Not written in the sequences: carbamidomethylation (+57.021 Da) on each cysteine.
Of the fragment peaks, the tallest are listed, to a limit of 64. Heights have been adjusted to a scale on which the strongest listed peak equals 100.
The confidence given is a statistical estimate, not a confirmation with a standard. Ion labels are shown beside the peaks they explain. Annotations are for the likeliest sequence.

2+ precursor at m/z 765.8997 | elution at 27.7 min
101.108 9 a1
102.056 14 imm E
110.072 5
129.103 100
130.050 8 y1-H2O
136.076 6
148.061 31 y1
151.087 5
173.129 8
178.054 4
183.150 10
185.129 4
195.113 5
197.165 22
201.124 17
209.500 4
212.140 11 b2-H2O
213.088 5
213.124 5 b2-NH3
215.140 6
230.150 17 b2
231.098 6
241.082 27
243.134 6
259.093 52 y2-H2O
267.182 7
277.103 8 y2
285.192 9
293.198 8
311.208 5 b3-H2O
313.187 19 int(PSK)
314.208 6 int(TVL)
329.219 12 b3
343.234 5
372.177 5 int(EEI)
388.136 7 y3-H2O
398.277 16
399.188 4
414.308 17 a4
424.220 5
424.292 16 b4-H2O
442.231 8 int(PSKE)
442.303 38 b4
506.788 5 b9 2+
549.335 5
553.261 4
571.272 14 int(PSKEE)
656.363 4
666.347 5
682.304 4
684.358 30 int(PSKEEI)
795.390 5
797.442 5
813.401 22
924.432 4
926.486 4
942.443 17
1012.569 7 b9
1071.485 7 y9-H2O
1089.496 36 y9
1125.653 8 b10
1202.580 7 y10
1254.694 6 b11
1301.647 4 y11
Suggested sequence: KTVLPSKEEIEEE
Probability correct: 0.99
Mods: none
Molecular formula: C66H111N15O26
Monoisotopic mass: 1529.7825 Da
Precursor error: +1.6 ppm
Matched intensity: 52%
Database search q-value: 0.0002
Species: Macrostomum lignano
Observed mass: 1529.785 Da
Stretches of unproven order: K1-T2, P5-E9

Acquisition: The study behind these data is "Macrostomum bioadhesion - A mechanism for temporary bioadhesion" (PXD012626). Sample: Macrostomum lignano. The sample: strain: DV1; material: tail tissue; extract: deglycosylated. The enzyme used for digestion was Lys-N. Precursors were fragmented using HCD; instrument: Q Exactive.